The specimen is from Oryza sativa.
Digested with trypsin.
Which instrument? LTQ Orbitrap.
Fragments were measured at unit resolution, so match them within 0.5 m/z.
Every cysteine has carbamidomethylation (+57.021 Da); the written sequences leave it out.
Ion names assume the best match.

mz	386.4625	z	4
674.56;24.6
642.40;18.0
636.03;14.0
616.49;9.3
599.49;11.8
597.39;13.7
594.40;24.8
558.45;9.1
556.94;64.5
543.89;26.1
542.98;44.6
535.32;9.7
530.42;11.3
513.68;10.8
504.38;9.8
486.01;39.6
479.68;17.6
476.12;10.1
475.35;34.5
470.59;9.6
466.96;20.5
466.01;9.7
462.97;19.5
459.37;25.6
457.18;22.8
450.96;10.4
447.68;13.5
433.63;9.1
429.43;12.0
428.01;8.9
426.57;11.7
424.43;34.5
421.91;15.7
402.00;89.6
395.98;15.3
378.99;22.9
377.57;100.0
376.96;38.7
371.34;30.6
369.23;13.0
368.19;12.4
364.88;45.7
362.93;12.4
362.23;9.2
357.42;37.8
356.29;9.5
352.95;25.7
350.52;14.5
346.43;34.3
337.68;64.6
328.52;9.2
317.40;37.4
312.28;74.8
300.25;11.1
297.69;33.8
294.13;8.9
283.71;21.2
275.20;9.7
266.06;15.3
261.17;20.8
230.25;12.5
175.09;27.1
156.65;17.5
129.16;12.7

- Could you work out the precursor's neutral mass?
  The calculation (m/z − 1.00728) × 4 returns 1541.821 Da.

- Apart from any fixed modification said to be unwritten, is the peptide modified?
  No, nothing to report.

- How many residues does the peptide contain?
  14 residues in total.

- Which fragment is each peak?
  175.09 (y1); 312.28 (y2); 459.37 (y3); 530.42 (y4); 674.56 (y6); 402.00 (y7^2); 475.35 (y8^2); 317.40 (y8^3); 636.03 (y11^2); 424.43 (y11^3); 486.01 (y13^3); 594.40 (b6); 297.69 (b6^2); 371.34 (b7^2); 542.98 (b11^2); 616.49 (b12^2)

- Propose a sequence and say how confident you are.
  SGKALHFKGSAFHR
Match confidence: very strong
Competing matches: none